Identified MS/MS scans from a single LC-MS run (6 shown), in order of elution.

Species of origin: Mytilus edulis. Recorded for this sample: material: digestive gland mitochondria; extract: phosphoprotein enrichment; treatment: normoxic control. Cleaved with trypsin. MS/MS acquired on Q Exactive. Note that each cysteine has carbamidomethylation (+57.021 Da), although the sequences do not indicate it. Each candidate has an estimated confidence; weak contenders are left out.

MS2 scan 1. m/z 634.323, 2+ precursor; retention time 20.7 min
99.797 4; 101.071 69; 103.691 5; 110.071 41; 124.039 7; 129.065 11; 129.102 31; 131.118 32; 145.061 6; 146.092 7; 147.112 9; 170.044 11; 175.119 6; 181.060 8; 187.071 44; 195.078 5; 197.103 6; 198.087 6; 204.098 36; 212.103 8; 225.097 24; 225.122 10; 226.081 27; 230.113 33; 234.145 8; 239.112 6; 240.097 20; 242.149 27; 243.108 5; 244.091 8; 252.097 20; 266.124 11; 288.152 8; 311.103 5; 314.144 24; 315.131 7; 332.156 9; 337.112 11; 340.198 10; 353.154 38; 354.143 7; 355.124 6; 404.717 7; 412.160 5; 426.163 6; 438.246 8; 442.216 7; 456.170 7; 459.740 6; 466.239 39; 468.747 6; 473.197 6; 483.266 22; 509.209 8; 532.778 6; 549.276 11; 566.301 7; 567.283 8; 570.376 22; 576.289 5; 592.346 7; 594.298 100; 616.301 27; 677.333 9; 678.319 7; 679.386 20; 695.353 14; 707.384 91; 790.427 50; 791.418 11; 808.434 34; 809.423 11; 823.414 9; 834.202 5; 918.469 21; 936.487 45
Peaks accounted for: 101.071 [Q immonium], 110.071 [H immonium], 187.071 [y2-NH3], 197.103 [internal SH-CO], 204.098 [y2], 212.103 [internal TQ-H2O], 225.097 [internal SH], 225.122 [b2-NH3], 230.113 [internal TQ], 242.149 [b2], 243.108 [internal QN], 266.124 [internal HQ], 314.144 [y3-H2O], 315.131 [y3-NH3], 332.156 [y3], 353.154 [internal QSH], 404.717 [b7 2+], 438.246 [a4], 459.740 [b8-H2O 2+], 466.239 [b4], 468.747 [b8 2+], 532.778 [b9 2+], 566.301 [a5], 576.289 [b5-H2O], 594.298 [b5], 679.386 [a6], 707.384 [b6], 790.427 [b7-H2O], 808.434 [b7], 918.469 [b8-H2O], 936.487 [b8]
Suggested sequence: LQSHQITQQNA
Match confidence: 99%
Elemental formula: C52H86N18O19; Intensity explained: 63%; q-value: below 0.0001; Observed mass: 1266.631 Da; Residues whose order the peaks leave open: L1-Q2, S3-H4, N10-A11

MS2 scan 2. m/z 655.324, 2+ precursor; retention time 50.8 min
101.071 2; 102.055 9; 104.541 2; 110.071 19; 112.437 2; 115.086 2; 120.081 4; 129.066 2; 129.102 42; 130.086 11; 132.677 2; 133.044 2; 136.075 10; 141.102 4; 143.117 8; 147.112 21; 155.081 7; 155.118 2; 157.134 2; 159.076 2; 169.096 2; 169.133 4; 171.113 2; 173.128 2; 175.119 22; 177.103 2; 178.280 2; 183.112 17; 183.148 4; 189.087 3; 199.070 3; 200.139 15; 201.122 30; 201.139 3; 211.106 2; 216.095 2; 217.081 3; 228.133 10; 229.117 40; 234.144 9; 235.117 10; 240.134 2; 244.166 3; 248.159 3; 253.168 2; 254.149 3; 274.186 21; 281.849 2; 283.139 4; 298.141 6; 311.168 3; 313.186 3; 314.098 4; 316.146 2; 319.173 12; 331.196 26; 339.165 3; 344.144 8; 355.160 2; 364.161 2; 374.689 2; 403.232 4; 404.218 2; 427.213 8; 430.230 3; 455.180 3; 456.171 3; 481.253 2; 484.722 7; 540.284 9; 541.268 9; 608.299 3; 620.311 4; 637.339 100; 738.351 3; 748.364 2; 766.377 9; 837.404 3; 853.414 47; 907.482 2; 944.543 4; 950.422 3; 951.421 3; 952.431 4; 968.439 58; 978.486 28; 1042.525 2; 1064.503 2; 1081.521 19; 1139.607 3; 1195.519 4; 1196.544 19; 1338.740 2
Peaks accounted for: 102.055 [E immonium], 110.071 [H immonium], 175.119 [y1], 189.087 [internal SE-CO], 199.070 [internal SE-H2O], 201.122 [a2], 211.106 [b2-H2O], 217.081 [internal SE], 229.117 [b2], 235.117 [internal PH], 274.186 [y2], 319.173 [y5 2+], 344.144 [internal DID], 364.161 [internal EPH], 374.689 [y6-H2O 2+], 403.232 [y3], 427.213 [y7 2+], 484.722 [y8 2+], 540.284 [y4], 541.268 [y9 2+], 620.311 [y5-NH3], 637.339 [y5], 748.364 [y6-H2O], 766.377 [y6], 853.414 [y7], 950.422 [y8-H2O], 951.421 [y8-NH3], 968.439 [y8], 1064.503 [y9-NH3], 1081.521 [y9], 1196.544 [y10]
Suggested sequence: LDIDSEPHEVR
Match confidence: 99%
Elemental formula: C55H88N16O21; Intensity explained: 59%; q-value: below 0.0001; Observed mass: 1308.633 Da; Residues whose order the peaks leave open: none

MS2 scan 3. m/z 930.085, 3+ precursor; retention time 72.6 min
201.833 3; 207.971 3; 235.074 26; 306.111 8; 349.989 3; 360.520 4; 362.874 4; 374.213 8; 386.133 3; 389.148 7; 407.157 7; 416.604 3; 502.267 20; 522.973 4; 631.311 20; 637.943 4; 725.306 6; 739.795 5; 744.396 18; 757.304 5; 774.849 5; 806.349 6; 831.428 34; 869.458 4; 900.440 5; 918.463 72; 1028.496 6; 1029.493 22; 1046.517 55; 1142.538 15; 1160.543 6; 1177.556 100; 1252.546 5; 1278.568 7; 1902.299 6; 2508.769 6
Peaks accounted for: 235.074 [b2], 306.111 [b3], 374.213 [y3], 389.148 [b4-H2O], 407.157 [b4], 502.267 [y4], 631.311 [y5], 744.396 [y6], 806.349 [b14 2+], 831.428 [y7], 900.440 [y8-H2O], 918.463 [y8], 1029.493 [y9-NH3], 1046.517 [y9], 1177.556 [y10]
Suggested sequence: SM(ox)ATLEEKESEM(ox)NVMQSSLEQAQR
Match confidence: 90%
Elemental formula: C110H186N32O46S3; Intensity explained: 80%; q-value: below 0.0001; Observed mass: 2787.233 Da; Residues whose order the peaks leave open: S1-M2, L5-V14, A22-R24

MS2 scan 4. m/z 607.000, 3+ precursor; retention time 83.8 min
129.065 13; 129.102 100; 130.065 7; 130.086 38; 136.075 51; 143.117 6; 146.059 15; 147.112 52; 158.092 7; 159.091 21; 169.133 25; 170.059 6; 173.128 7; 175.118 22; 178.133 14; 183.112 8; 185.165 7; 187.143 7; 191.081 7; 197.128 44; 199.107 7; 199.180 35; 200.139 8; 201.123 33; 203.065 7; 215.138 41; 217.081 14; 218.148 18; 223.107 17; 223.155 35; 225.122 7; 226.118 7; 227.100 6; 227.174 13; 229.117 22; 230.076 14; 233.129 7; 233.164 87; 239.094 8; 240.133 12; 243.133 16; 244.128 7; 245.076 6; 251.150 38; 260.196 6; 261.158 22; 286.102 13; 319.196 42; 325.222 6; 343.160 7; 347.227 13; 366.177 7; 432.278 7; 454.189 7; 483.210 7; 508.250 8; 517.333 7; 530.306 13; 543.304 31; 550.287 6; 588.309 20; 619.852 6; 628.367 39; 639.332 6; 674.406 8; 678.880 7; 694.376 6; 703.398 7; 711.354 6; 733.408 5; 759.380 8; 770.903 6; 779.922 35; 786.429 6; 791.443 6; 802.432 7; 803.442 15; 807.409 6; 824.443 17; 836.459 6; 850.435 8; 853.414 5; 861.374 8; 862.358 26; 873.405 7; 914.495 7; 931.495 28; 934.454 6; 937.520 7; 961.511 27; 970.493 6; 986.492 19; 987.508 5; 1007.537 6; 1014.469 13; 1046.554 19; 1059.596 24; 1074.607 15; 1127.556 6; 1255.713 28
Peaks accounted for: 129.102 [y1-H2O], 130.086 [y1-NH3], 147.112 [y1], 200.139 [y2-H2O], 201.123 [y2-NH3], 218.148 [y2], 233.164 [a2], 261.158 [b2], 319.196 [y3], 325.222 [internal PVK], 432.278 [y4], 530.306 [y9 2+], 619.852 [y11-NH3 2+], 628.367 [y11 2+], 674.406 [y6], 678.880 [y12 2+], 770.903 [y14-H2O 2+], 779.922 [y14 2+], 786.429 [y7-NH3], 803.442 [y7], 836.459 [y15 2+], 914.495 [y8-NH3], 931.495 [y8], 1059.596 [y9], 1127.556 [b10-H2O], 1255.713 [y11]
Suggested sequence: FLDSTPVKQEELLTAK
Match confidence: 99%
Elemental formula: C82H135N19O27; Intensity explained: 40%; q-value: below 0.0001; Observed mass: 1817.978 Da; Residues whose order the peaks leave open: D3-S4, P6-V7, E11-L12

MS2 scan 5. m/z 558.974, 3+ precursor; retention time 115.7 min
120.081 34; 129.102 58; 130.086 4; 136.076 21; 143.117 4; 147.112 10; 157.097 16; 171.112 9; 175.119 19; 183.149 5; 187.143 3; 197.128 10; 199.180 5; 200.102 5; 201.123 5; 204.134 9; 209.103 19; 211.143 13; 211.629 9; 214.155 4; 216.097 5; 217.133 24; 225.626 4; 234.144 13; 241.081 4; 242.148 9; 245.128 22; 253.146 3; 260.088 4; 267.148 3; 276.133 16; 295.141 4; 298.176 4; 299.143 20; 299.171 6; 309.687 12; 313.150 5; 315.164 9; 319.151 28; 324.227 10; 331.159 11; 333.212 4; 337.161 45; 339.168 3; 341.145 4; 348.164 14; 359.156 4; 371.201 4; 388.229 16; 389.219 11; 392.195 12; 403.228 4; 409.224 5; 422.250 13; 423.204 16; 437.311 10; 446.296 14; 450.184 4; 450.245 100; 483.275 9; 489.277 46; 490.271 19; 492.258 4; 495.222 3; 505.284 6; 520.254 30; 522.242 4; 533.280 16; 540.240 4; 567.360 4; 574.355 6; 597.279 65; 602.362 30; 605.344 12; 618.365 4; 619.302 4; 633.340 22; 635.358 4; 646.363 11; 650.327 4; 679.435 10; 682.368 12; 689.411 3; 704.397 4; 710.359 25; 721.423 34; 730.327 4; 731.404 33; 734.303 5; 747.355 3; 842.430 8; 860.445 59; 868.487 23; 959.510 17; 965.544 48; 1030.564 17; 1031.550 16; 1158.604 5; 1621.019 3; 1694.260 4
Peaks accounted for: 120.081 [F immonium], 129.102 [y1-H2O], 130.086 [y1-NH3], 147.112 [y1], 209.103 [b2], 225.626 [b4 2+], 234.144 [y2], 299.143 [b5 2+], 319.151 [b3-H2O], 333.212 [y3], 337.161 [b3], 389.219 [internal FQL], 392.195 [internal PFF], 422.250 [a4], 423.204 [internal FFQ], 446.296 [y4], 450.245 [b4], 483.275 [y8 2+], 520.254 [internal PFFQ], 533.280 [b5-CH4SO], 574.355 [y5], 597.279 [b5], 633.340 [internal PFFQL], 646.363 [b6-CH4SO], 682.368 [a6], 704.397 [y6-NH3], 710.359 [b6], 721.423 [y6], 868.487 [y7], 965.544 [y8]
Suggested sequence: HAQLM(ox)IPFFQLVSK
Match confidence: 99%
Elemental formula: C79H123N19O19S; Intensity explained: 50%; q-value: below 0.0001; Observed mass: 1673.900 Da; Residues whose order the peaks leave open: H1-A2

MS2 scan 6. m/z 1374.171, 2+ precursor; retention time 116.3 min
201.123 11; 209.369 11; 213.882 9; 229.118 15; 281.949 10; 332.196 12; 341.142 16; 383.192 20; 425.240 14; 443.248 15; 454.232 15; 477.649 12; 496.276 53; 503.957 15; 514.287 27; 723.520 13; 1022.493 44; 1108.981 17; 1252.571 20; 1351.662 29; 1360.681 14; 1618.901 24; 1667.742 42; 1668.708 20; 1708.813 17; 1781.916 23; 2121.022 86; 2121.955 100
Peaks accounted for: 201.123 [a2], 229.118 [b2], 332.196 [y3], 425.240 [b4-H2O], 443.248 [b4], 454.232 [internal LPDQ], 496.276 [b5-H2O], 514.287 [b5], 1022.493 [y10], 1252.571 [y12], 1351.662 [y13], 1667.742 [y16], 1708.813 [b16-NH3]
Suggested sequence: EVITALPDQLNSDVTEGGENFSVGQK
Match confidence: 90%
Elemental formula: C117H187N31O45; Intensity explained: 45%; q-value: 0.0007; Observed mass: 2746.327 Da; Residues whose order the peaks leave open: E1-V2, I3-T4, L6-L10, N11-D13, T15-E16, G17-V23, G24-K26